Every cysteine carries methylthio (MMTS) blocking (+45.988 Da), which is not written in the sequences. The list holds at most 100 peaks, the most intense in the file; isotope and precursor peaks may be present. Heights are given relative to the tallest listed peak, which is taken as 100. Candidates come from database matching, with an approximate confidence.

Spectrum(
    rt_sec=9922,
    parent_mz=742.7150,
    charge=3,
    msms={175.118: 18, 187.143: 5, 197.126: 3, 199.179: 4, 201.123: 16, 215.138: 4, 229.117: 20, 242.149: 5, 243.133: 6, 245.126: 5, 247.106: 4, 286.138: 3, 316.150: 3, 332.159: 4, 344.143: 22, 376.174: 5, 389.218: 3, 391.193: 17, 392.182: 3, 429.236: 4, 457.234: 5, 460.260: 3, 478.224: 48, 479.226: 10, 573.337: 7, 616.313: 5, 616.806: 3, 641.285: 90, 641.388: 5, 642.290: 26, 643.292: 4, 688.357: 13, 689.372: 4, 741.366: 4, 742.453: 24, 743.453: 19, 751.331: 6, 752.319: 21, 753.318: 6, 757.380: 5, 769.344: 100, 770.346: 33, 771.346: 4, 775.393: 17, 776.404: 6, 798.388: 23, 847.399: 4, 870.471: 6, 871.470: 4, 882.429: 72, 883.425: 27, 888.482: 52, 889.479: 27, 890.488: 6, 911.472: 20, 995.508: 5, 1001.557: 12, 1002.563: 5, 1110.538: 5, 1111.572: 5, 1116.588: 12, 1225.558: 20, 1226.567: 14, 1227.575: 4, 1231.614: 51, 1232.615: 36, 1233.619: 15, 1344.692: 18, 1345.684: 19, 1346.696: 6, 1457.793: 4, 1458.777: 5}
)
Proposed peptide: KPYALDSLLDDLLQYSSER
Confidence in the match: 0.99
Mods: none
Chemical formula: C99H156N24O34
Monoisotopic mass: 2225.1216 Da
Share of listed intensity explained: 85%
Organism: Saccharomyces cerevisiae
Residues whose order the peaks leave open: K1-Y3, S17-E18
Fragment annotation: y1 (175.118), internal-SL (201.123), internal-LD (229.117), internal-LQ (242.149), internal-LDS (316.150), internal-PYA (332.159), internal-LDD (344.143), y6-H2O^2 (376.174), b3 (389.218), y3 (391.193), b4 (460.260), y4 (478.224), y4 isotope (479.226), b5 (573.337), b11^2 (616.313), y5 (641.285), y5 isotope (642.290), y5 2nd isotope (643.292), b6 (688.357), y6-H2O (751.331), y6-NH3 (752.319), y6-NH3 isotope (753.318), b7-H2O (757.380), y6 (769.344), y6 isotope (770.346), y6 2nd isotope (771.346), b7 (775.393), b7 isotope (776.404), b8-H2O (870.471), b8-H2O isotope (871.470), y7 (882.429), y7 isotope (883.425), b8 (888.482), b8 isotope (889.479), b8 2nd isotope (890.488), y8 (995.508), b9 (1001.557), b9 isotope (1002.563), y9 (1110.538), b10 (1116.588), y10 (1225.558), y10 isotope (1226.567), y10 2nd isotope (1227.575), b11 (1231.614), b11 isotope (1232.615), b11 2nd isotope (1233.619), b12 (1344.692), b12 isotope (1345.684), b12 2nd isotope (1346.696), b13 (1457.793)

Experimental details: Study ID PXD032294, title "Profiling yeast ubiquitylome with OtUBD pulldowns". Material from Saccharomyces cerevisiae was analysed. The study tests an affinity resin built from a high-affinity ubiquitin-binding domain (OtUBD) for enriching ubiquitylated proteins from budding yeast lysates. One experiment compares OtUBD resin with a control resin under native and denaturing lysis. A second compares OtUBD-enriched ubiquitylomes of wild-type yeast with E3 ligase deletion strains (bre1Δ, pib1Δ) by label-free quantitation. The protease here was trypsin. The instrument in this experiment was Q Exactive.